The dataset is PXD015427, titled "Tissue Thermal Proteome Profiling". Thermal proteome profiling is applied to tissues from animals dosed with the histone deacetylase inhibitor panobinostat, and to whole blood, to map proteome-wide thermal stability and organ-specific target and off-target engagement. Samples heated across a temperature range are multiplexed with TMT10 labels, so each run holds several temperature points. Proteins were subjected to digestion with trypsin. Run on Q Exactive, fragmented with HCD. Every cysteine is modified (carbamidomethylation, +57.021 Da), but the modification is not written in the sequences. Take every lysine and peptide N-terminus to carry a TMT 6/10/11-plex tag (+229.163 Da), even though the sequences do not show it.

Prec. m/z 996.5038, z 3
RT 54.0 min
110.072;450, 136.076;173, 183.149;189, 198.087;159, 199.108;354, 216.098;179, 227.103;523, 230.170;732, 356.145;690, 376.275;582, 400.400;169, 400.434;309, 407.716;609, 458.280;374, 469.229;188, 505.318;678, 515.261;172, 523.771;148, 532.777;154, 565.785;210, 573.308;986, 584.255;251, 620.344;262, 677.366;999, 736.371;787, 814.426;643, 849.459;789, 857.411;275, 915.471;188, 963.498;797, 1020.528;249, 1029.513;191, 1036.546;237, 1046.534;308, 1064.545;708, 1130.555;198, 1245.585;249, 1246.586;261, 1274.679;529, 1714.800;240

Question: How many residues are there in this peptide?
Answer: Its length is 22 residues.

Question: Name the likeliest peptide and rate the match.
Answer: LDDYLNTPLPEEIDTNTHGDEK 0.99

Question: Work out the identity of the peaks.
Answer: 376.275 [y1], 505.318 [y2], 620.344 [y3], 677.366 [y4], 814.426 [y5], 407.716 [y5^2+], 915.471 [y6], 1029.513 [y7], 515.261 [y7^2+], 1130.555 [y8], 565.785 [y8^2+], 1245.585 [y9], 857.411 [y13^2+], 458.280 [b2], 573.308 [b3], 736.371 [b4], 849.459 [b5], 963.498 [b6], 1064.545 [b7], 1274.679 [b9], 1046.534 [b7-H2O], 1036.546 [a7], 198.087 [int NT-H2O], 199.108 [int TP], 216.098 [int NT], 227.103 [int PE], 356.145 [int PEE], 469.229 [int LPEE], 584.255 [int PEEID], 110.072 [H immonium], 136.076 [Y immonium], 230.170 [cleaved tag], 1246.586 [y9 isotope]

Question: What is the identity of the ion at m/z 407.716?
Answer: m/z 407.716 represents y5^2+, namely the last 5 residues (HGDEK), charge 2+.

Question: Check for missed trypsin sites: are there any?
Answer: It has none.

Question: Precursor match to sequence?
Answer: Since the calculated m/z is 996.5011, the error works out to +2.8 ppm.